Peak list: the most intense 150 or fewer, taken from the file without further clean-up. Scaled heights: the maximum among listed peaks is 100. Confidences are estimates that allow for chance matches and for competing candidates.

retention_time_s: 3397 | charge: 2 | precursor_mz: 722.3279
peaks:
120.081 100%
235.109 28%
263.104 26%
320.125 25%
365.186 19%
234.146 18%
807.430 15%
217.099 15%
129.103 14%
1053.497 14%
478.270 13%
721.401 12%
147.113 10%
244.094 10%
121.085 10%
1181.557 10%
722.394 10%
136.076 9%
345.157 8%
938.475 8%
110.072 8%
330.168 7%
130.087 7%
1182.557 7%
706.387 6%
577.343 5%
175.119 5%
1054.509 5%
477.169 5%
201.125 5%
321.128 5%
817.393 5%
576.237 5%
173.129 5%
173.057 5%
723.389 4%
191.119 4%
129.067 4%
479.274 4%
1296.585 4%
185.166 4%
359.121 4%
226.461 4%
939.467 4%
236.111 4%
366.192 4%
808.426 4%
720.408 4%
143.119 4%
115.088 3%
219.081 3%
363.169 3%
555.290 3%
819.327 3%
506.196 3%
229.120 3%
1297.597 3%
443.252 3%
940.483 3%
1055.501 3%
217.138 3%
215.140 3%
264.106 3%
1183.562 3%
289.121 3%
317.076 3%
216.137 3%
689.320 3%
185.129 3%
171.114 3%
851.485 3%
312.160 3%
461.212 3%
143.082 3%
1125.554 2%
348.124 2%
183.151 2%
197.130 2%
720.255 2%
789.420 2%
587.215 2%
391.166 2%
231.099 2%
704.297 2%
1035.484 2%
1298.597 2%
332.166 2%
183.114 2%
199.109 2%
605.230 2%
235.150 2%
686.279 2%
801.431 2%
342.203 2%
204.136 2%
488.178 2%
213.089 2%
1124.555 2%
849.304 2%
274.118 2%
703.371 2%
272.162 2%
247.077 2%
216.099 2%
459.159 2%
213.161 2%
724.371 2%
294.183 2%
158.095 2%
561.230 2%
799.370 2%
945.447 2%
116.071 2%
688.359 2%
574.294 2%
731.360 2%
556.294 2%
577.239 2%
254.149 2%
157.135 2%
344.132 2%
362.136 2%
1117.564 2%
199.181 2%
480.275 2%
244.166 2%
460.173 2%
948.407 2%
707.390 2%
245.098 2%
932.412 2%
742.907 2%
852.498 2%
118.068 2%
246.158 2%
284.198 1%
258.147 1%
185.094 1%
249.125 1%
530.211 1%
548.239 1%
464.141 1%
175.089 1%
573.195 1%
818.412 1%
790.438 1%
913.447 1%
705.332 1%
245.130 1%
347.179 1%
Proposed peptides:
- FDGADMTEVIMSK (99%)
PTMs: none | Elemental formula: C61H98N14O22S2 | Error: -0.6 ppm | Explained intensity: 65% | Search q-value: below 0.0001 | Residues the ladder does not order: none
Marked peaks:
120.081,immonium F
121.085,immonium F M+1
129.067,internal GA
129.103,y1-H2O
130.087,y1-NH3
147.113,y1
173.057,internal DG
185.166,internal VI-CO
201.125,internal EV-CO
213.089,internal TE-H2O
213.161,internal VI
216.137,y2-H2O
219.081,internal MS
229.120,internal EV
231.099,internal TE
234.146,y2
235.109,a2
235.150,y2 M+1
236.111,a2 M+1
244.094,internal DGA
245.098,internal DGA M+1
247.077,internal DM
263.104,b2
264.106,b2 M+1
320.125,b3
321.128,b3 M+1
330.168,internal TEV
332.166,internal IMS
342.203,internal EVI
347.179,y3-H2O
348.124,internal DMT
359.121,internal DGAD
363.169,a4
365.186,y3
366.192,y3 M+1
391.166,b4
443.252,internal TEVI
461.212,internal MTEV
477.169,internal DMTE
478.270,y4
479.274,y4 M+1
480.275,y4 M+2
488.178,b5-H2O
506.196,b5
577.343,y5
706.387,y6
707.390,y6 M+1
789.420,y7-H2O
807.430,y7
808.426,y7 M+1
849.304,b8-H2O
938.475,y8
1035.484,y9-H2O
1053.497,y9
1054.509,y9 M+1
1181.557,y11
1182.557,y11 M+1
1183.562,y11 M+2
1296.585,y12
1297.597,y12 M+1
1298.597,y12 M+2

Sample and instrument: The digest was prepared with trypsin. Fragmentation mode: HCD.